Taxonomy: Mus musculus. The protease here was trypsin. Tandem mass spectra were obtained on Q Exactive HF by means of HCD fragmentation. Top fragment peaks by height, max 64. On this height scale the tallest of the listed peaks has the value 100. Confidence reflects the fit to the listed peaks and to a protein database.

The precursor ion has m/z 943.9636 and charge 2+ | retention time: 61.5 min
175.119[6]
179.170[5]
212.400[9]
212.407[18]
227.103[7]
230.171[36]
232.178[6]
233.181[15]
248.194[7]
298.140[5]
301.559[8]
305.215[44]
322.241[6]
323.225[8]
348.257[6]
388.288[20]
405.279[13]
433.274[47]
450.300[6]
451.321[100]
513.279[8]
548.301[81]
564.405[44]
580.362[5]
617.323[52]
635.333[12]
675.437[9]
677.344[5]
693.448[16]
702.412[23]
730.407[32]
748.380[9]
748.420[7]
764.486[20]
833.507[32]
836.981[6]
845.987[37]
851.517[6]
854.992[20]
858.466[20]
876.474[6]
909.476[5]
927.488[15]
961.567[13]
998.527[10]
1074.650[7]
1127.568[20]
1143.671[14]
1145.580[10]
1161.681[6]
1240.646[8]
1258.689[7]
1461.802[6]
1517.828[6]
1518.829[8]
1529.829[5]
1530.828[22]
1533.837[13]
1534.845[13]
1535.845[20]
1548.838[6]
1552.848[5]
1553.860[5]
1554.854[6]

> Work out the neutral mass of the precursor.
1885.913 Da. Working: subtract the proton mass 1.00728 from the m/z, then multiply by 2.

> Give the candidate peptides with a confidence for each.
* (tmtpro)-QDS(ph)IQS(ph)AELK(tmtpro) (secure, 99%)

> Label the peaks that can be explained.
451.321: y1 | 548.301: b2 | 617.323: b3-H3PO4 | 433.274: b1 | 305.215: whole tag | 564.405: y2 | 730.407: b4-H3PO4 | 833.507: y5-H3PO4 | 858.466: b5-H3PO4 | 764.486: y4 | 693.448: y3 | 405.279: a1 | 961.567: y6-H3PO4 | 675.437: y3-H2O | 1074.650: y7-H3PO4